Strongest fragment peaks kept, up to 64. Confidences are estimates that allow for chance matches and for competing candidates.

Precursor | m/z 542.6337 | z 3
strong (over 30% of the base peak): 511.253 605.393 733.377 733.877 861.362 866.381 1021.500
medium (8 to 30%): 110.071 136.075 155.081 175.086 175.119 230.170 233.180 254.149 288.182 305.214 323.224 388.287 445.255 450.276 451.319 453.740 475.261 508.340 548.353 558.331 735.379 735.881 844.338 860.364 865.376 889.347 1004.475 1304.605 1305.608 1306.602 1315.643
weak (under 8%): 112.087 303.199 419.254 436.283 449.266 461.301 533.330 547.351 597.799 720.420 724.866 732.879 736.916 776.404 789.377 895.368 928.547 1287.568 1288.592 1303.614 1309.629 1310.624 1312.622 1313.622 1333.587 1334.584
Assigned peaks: y1 at 451.319, y2 at 508.340, y3 at 605.393, y3++ at 303.199, y4 at 720.420, b1 at 419.254, b2++ at 288.182, b4++ at 453.740, b5 at 1021.500, b5++ at 511.253, b2-NH3 at 558.331, b5-NH3 at 1004.475, R-NH3 immonium at 112.087, cleaved tag at 305.214
ID: [TMTpro]-NRW[Oxidation]EDPGK[TMTpro] (leaning)
Observed mass: 1624.879 Da

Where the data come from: The specimen is from Homo sapiens. Cleaved with trypsin. Run on Orbitrap Exploris 480, fragmented with HCD.